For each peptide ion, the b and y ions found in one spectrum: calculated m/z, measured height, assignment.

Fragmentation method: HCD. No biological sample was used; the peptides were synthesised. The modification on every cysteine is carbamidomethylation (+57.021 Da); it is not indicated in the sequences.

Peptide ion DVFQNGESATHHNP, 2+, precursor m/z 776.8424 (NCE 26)
    116.071 6 "y1"
    215.103 27 "b2"
    230.114 8 "y2"
    362.171 18 "b3"
    367.172 9 "y3"
    490.230 11 "b4"
    504.231 8 "y4"
    532.231 9 "y10++"
    596.260 31 "y11++"
    604.273 10 "b5"
    605.279 16 "y5"
    661.294 17 "b6"
    662.289 8 "b12++"
    669.795 88 "y12++"
    676.316 10 "y6"
    719.311 100 "b13++"
    763.348 23 "y7"
    892.391 8 "y8"
    948.406 8 "b9"
    949.412 34 "y9"
    1063.455 56 "y10"

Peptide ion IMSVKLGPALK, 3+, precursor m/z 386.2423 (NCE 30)
    147.113 44 "y1"
    214.647 2 "y4++"
    245.132 8 "b2"
    260.197 23 "y2"
    331.234 4 "y3"
    332.164 2 "b3"
    363.747 40 "y7++"
    413.281 10 "y8++"
    428.287 35 "y4"
    456.797 49 "y9++"
    485.308 82 "y5"
    522.318 46 "y10++"
    559.327 10 "b5"
    598.392 100 "y6"
    726.487 82 "y7"
    825.556 13 "y8"
    897.523 5 "b9"
    912.588 21 "y9"

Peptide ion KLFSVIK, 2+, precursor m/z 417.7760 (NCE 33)
    147.113 93 "y1"
    242.186 22 "b2"
    260.197 72 "y2"
    359.265 17 "y3"
    446.297 37 "y4"
    476.287 9 "b4"
    575.355 39 "b5"
    593.366 100 "y5"
    688.439 9 "b6"
    706.450 83 "y6"

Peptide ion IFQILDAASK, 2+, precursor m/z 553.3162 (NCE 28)
    147.113 2 "y1"
    234.145 6 "y2"
    261.160 40 "b2"
    302.669 4 "y6++"
    305.182 4 "y3"
    376.219 12 "y4"
    389.218 40 "b3"
    423.240 14 "y8++"
    491.246 23 "y5"
    496.774 21 "y9++"
    502.302 8 "b4"
    604.330 53 "y6"
    717.414 76 "y7"
    845.473 100 "y8"
    992.541 28 "y9"

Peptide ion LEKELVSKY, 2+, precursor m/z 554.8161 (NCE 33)
    182.081 65 "y1"
    243.134 75 "b2"
    310.176 57 "y2"
    371.229 31 "b3"
    397.208 72 "y3"
    433.753 83 "y7++"
    464.279 10 "b8++"
    496.277 36 "y4"
    498.274 29 "y8++"
    500.271 64 "b4"
    609.361 43 "y5"
    613.356 38 "b5"
    712.424 45 "b6"
    738.403 62 "y6"
    799.456 23 "b7"
    866.498 100 "y7"
    927.551 5 "b8"
    995.541 36 "y8"

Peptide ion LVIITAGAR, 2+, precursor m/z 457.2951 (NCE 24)
    175.119 1 "y1"
    213.160 66 "b2"
    303.178 6 "y3"
    326.244 21 "b3"
    351.219 8 "y7++"
    374.215 11 "y4"
    439.328 2 "b4"
    475.262 61 "y5"
    588.346 52 "y6"
    701.430 100 "y7"
    800.499 4 "y8"

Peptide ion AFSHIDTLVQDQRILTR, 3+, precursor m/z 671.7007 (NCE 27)
    175.119 9 "y1"
    219.113 10 "b2"
    306.145 5 "b3"
    393.751 62 "y6++"
    443.204 19 "b4"
    451.264 2 "y7++"
    502.335 2 "y4"
    515.294 3 "y8++"
    556.288 14 "b5"
    564.828 6 "y9++"
    614.304 1 "b11++"
    621.370 6 "y10++"
    671.894 74 "y11++"
    729.407 100 "y12++"
    756.384 1 "b13++"
    772.362 3 "b7"
    785.949 89 "y13++"
    812.926 1 "b14++"
    854.479 27 "y14++"
    869.468 2 "b15++"
    885.446 4 "b8"
    897.995 45 "y15++"
    971.529 3 "y16++"
    984.515 4 "b9"
    1227.600 10 "b11"